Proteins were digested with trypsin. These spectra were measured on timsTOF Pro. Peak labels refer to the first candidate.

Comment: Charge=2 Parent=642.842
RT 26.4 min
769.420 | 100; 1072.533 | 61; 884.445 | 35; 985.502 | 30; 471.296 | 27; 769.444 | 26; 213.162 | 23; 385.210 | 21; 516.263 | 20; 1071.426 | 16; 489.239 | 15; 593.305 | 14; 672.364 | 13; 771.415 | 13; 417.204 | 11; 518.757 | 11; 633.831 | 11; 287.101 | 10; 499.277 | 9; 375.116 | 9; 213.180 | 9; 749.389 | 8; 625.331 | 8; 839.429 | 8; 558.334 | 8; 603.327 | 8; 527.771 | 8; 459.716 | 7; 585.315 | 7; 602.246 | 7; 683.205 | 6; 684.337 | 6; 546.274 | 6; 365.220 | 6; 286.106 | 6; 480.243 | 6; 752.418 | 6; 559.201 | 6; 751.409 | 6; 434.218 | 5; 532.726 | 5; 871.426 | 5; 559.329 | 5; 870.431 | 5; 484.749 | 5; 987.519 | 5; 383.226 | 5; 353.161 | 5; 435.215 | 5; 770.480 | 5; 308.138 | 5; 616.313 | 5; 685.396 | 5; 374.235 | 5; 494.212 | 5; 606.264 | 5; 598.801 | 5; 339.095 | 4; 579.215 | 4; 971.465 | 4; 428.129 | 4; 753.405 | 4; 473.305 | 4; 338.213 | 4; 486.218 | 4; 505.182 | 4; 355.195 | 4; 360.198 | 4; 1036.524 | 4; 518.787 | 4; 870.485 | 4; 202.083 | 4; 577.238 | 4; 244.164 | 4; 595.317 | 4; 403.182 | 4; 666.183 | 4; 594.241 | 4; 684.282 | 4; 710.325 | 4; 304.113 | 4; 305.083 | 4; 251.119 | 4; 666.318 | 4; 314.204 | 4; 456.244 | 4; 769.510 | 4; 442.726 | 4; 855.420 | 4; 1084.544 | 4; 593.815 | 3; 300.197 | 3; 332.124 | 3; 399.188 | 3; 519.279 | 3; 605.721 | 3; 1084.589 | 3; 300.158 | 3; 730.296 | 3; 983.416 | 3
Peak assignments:
mz,ion
374.235,y3 +NLK
471.296,y4 +P
558.334,y5 +S
672.364,y6 +N
769.420,y7 +P
385.210,y7++
884.445,y8 +D
442.726,y8++
985.502,y9 +T
1072.533,y10 +S
593.305,y11++ +L
213.162,b2 +VL
300.197,b3 +S
516.263,b5 +TD
751.409,y7-H2O
434.218,y8-NH3++
527.771,y10-H2O++
383.226,b4-H2O
595.317,b6-H2O
710.325,b7-NH3
633.831,p-H2O++
202.083,int NS
304.113,int STD
Putative peptide: VLSTDPNSPNLK
How sure: 99%
Modifications: none; Chemical formula: C55H93N15O20; Monoisotopic mass: 1283.6721 Da; Share of listed intensity explained: 48%; Backbone bonds with an ion: 9 of 11; Observed mass: 1283.669 Da; Order not shown by the fragments: N10-K12